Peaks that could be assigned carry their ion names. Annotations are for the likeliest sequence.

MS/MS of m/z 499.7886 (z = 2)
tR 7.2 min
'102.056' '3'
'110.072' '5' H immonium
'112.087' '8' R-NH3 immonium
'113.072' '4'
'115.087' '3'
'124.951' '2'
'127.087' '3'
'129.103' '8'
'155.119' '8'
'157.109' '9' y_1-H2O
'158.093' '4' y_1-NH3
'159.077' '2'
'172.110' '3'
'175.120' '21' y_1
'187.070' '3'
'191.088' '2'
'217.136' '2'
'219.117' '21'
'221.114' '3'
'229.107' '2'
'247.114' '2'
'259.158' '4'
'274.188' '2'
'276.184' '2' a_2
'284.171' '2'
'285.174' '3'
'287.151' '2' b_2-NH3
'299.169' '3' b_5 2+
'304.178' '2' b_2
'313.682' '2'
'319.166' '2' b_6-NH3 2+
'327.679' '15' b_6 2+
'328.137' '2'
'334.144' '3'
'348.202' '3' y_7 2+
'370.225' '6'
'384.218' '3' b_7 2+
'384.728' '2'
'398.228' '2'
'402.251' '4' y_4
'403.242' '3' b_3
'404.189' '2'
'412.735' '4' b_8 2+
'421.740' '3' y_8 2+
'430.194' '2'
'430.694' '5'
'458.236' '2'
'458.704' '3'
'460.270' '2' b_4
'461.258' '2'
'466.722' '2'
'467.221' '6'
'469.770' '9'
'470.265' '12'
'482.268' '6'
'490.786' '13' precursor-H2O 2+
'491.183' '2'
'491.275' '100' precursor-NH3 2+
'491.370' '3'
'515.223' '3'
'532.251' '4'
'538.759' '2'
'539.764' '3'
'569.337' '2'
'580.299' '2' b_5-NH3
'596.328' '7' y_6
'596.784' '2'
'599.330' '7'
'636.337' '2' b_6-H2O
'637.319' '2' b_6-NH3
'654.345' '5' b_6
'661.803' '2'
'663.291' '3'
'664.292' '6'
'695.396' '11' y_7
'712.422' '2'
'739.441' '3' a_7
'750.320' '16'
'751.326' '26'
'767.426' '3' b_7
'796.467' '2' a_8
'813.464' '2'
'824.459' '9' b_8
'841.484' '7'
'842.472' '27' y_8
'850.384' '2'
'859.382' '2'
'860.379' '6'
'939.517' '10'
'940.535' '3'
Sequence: RFVGHGIGR - almost certain
PTMs: none
Elemental formula: C44H71N17O10
Calculated mass: 997.5570 Da
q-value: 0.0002
Order not shown by the fragments: none
Probable co-eluting peptide: M(+15.99)VSMQNDR [z=2] - 247.11 (b_2); 334.14 (b_3); 404.19 (y_3); 532.25 (y_4); 663.29 (y_5); 750.32 (y_6)

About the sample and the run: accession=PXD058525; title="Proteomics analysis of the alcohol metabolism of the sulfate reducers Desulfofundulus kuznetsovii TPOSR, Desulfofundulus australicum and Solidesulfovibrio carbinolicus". Experimental condition: material: cells; genotype: wild type; treatment: electron donor: ethanol; dose: 20 mM; medium: sulfate basal medium with cobalt and vitamin B12; time: mid-exponential phase. The protease used was trypsin. Peptides were fragmented with HCD and the spectra were recorded on Orbitrap Exploris 480.